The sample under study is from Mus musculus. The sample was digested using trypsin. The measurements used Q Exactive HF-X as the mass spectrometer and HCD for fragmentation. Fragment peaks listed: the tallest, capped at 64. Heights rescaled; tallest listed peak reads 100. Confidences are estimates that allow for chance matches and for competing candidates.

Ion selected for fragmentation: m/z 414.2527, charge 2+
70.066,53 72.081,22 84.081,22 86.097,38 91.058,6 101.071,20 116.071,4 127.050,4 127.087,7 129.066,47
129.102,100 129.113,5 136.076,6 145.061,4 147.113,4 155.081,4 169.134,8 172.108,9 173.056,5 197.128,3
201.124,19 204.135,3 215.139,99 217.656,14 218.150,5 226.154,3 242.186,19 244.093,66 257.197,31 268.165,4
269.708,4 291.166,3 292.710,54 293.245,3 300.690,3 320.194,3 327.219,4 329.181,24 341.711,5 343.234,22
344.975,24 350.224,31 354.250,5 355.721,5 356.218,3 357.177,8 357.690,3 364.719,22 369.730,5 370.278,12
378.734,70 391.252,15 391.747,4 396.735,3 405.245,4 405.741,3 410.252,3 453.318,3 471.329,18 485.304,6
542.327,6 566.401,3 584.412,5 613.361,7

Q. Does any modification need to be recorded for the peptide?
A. Modifications to report: none.

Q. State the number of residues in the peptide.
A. 8 residues.

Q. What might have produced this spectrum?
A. AGDIKKPV
Reliability: 0.99
Close rivals: -

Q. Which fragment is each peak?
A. y2 +PV 215.139 | y3 +K 343.234 | y4 +K 471.329 | y5 +I 584.412 | y5 2+ 292.710 | y6 2+ +D 350.224 | y7 2+ +G 378.734 | b2 +AG 129.066 | b3 +D 244.093 | b4 +I 357.177 | b6 +KK 613.361 | y2-H2O 197.128 | y4-H2O 453.318 | y6-NH3 2+ 341.711 | y7-H2O 2+ 369.730 | a2 101.071 | a4 329.181 | precursor-H2O 2+ 405.245 | precursor-NH3 2+ 405.741 | int GD-CO 145.061 | int GD 173.056 | int KP 226.154 | int IK 242.186 | int KK 257.197 | int KKP 354.250 | int IKK 370.278 | imm. P 70.066 | imm. V 72.081 | imm. K-NH3 84.081 | imm. L/I 86.097

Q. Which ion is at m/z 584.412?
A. The annotation at m/z 584.412 is y5, which stands for the last 5 residues (IKKPV), charge 1+.